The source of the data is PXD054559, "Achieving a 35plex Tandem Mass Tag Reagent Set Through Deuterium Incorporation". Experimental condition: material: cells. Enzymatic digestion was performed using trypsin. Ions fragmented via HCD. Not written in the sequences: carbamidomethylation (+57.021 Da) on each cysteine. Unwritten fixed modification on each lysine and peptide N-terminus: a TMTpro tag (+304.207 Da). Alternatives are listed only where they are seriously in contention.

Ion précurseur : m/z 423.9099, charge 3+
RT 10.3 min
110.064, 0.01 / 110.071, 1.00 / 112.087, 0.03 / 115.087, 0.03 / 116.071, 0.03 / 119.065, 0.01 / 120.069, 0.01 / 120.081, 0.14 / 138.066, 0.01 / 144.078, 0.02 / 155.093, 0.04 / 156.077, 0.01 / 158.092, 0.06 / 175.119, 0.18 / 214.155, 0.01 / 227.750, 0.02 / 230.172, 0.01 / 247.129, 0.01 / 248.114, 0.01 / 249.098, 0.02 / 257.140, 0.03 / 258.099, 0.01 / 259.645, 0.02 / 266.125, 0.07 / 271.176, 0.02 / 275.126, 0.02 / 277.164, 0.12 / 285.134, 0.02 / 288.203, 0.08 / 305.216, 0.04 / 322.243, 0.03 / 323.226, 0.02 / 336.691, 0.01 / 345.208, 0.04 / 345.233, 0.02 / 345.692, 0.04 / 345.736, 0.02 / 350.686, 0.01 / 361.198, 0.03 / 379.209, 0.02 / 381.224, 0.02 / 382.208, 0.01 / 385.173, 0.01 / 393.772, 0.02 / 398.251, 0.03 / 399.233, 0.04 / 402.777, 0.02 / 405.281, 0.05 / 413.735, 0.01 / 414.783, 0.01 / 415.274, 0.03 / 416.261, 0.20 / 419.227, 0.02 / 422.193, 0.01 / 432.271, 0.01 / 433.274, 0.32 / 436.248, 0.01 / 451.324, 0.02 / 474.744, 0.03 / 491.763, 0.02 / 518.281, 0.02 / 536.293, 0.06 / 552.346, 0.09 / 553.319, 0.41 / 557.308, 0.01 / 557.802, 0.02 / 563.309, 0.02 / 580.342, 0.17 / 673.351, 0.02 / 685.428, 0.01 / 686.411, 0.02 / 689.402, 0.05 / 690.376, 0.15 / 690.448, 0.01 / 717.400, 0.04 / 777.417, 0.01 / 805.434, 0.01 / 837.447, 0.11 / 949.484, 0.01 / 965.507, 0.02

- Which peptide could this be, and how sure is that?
  QFHHQLR
Assignment confidence: almost certain, 99%

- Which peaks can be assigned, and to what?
  175.119 y1 | 288.203 y2 | 416.261 y3 | 553.319 y4 | 277.164 y4 2+ | 690.376 y5 | 345.692 y5 2+ | 837.447 y6 | 419.227 y6 2+ | 433.274 b1 | 580.342 b2 | 717.400 b3 | 491.763 b5 2+ | 158.092 y1-NH3 | 271.176 y2-NH3 | 398.251 y3-H2O | 399.233 y3-NH3 | 536.293 y4-NH3 | 673.351 y5-NH3 | 563.309 b2-NH3 | 350.686 b3-NH3 2+ | 405.281 a1 | 552.346 a2 | 689.402 a3 | 247.129 internal-HH-CO | 257.140 internal-FH-CO | 266.125 internal-HQ | 275.126 internal-HH | 285.134 internal-FH | 379.209 internal-HQL | 422.193 internal-FHH | 110.071 imm H | 112.087 imm R-NH3 | 120.081 imm F | 305.216 whole tag

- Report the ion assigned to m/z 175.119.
  The identity of the m/z 175.119 peak is y1: the last residue (R), charge 1+.